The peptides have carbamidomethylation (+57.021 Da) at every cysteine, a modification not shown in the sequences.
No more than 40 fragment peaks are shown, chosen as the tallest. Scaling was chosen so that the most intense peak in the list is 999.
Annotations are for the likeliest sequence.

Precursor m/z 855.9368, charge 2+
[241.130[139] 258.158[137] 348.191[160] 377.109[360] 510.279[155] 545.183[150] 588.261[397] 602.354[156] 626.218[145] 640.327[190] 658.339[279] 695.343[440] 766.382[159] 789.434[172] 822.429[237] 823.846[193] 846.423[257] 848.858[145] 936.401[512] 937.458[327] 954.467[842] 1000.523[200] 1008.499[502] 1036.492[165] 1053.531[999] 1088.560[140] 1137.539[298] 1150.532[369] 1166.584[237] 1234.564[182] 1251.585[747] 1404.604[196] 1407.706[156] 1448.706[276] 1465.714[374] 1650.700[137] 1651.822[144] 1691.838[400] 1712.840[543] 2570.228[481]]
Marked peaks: [(695.343, "y6"), (766.382, "y7 +A"), (954.467, "y9 +ST"), (1053.531, "y10 +V"), (658.339, "b7"), (640.327, "b7-H2O")]
Possible sequences:
- GLETSGIVSTAFTTGNR	0.90
Modifications: none
Calculated mass: 1709.8584 Da
Error: +0.4 ppm
Backbone bonds with an ion: 4 of 16
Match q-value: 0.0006
Precursor neutral mass: 1709.859 Da
Residues the ladder does not order: G1-I7, S9-T10, F12-R17

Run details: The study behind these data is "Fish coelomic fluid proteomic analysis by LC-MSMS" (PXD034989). Protease used: trypsin. Source instrument: timsTOF Pro.